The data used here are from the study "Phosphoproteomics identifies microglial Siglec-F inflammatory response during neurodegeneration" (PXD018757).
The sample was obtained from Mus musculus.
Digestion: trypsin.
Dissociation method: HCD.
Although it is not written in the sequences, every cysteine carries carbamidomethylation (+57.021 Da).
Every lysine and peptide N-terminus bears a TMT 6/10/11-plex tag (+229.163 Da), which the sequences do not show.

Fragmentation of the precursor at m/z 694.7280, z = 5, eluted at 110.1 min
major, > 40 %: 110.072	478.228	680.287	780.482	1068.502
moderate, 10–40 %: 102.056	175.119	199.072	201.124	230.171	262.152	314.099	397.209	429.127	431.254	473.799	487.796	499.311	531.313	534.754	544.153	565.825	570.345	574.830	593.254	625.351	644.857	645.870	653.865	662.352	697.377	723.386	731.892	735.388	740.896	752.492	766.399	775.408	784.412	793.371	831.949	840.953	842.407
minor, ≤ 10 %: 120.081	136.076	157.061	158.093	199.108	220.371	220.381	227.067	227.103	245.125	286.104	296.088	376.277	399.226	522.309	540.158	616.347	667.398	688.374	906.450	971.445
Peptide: RLSTSSLSSTGSSSLLEDS(+79.97)EDDLLSDSESR
Posterior probability: 50%
Also possible: RLSTSSLSSTGSSS(+79.97)LLEDSEDDLLSDSESR - 15%; RLSTSSLSSTGSS(+79.97)SLLEDSEDDLLSDSESR - 10%; RLSTSSLSSTGS(+79.97)SSLLEDSEDDLLSDSESR - 10%
Fragment matches for the leading candidate: 175.119 y1 | 262.152 y2 | 478.228 y4 | 593.254 y5 | 680.287 y6 | 793.371 y7 | 906.450 y8 | 431.254 b6++ | 487.796 b7++ | 531.313 b8++ | 574.830 b9++ | 625.351 b10++ | 653.865 b11++ | 697.377 b12++ | 740.896 b13++ | 784.412 b14++ | 840.953 b15++ | 158.093 y1-NH3 | 245.125 y2-NH3 | 522.309 b8-H2O++ | 565.825 b9-H2O++ | 616.347 b10-H2O++ | 644.857 b11-H2O++ | 688.374 b12-H2O++ | 731.892 b13-H2O++ | 775.408 b14-H2O++ | 831.949 b15-H2O++ | 201.124 internal LS | 102.056 imm(E) | 230.171 tag ion